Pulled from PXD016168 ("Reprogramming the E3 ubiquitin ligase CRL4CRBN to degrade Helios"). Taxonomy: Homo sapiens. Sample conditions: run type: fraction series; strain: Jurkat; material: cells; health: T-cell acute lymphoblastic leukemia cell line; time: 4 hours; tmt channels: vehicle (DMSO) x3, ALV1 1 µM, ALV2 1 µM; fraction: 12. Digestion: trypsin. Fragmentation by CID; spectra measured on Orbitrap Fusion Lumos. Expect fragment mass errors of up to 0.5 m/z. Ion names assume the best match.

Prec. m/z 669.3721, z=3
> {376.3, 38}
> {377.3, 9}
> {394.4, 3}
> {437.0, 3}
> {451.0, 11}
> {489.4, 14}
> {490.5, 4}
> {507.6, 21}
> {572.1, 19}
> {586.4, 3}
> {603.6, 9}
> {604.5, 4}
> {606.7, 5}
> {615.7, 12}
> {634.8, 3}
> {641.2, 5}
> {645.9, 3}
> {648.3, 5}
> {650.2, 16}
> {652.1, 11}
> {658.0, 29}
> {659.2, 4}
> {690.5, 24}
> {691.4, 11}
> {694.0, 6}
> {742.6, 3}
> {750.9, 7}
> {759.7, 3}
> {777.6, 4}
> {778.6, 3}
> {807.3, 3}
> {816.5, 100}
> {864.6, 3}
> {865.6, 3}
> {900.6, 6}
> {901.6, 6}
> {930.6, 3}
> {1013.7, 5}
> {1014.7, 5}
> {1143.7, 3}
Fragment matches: 376.3 y1 +K(+229.16) | 489.4 y2 +I | 603.6 y3 +N | 690.5 y4 +S | 777.6 y5 +S | 864.6 y6 +S | 900.6 b6 | 451.0 b6(2+) | 1013.7 b7 +I | 507.6 b7(2+) | 572.1 b8(2+) +E | 615.7 b9(2+) +S | 586.4 y3-NH3 | 377.3 y1 M+1 | 490.5 y2 M+1 | 604.5 y3 M+1 | 691.4 y4 M+1
Top candidate: (+229.16)-C(+57.02)ATQPIIESSSNIK(+229.16) 0.99
Modifications: a TMT 6/10/11-plex tag on the N-terminus, carbamidomethylation on C1 and a TMT 6/10/11-plex tag on K14; Error: +1.2 ppm; Cleavages seen: 8 of 13; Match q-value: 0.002; Observed mass: 2005.094 Da; Cleavage: one end was not made by the enzyme; Residues the ladder does not order: C1-I6